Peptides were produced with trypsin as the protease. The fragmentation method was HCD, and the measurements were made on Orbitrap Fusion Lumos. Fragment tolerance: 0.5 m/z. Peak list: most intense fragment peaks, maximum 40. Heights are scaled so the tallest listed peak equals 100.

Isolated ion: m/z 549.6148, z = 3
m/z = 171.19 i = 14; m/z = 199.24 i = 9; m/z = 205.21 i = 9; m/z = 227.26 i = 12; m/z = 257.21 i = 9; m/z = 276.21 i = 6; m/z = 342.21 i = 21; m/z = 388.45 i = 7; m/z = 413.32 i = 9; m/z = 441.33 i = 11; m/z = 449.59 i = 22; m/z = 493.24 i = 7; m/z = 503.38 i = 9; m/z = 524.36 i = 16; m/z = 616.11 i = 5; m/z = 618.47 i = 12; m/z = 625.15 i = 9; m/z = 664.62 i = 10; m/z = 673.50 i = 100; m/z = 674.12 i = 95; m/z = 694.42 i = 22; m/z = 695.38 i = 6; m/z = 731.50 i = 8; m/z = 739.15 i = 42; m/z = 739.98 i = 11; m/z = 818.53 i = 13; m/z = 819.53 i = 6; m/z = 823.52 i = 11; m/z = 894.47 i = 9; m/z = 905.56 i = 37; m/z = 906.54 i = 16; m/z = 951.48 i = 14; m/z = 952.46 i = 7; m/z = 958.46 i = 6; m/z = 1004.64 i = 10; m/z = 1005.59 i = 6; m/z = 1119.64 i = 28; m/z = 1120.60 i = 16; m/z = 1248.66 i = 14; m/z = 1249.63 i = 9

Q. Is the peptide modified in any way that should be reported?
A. No, none.

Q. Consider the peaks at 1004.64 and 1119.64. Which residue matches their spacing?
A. Difference 115.00, in line with aspartate (D) (residue mass 115.03).

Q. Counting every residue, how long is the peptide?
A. 15 amino acid residues.

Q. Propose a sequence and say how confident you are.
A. GLMPEDVSSLDDLKK
Confidence: 0.99
Close rivals: none in contention

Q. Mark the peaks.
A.
388.45  y3
503.38  y4
618.47  y5
731.50  y6
818.53  y7
905.56  y8
1004.64  y9
1119.64  y10
1248.66  y11
625.15  y11^2
673.50  y12^2
739.15  y13^2
493.24  y13^3
171.19  b2
257.21  y2-18
616.11  y11-18^2
664.62  y12-18^2
449.59  y12^3 or b9-18^2
819.53  y7 iso1
906.54  y8 iso1
1005.59  y9 iso1
1120.60  y10 iso1
1249.63  y11 iso1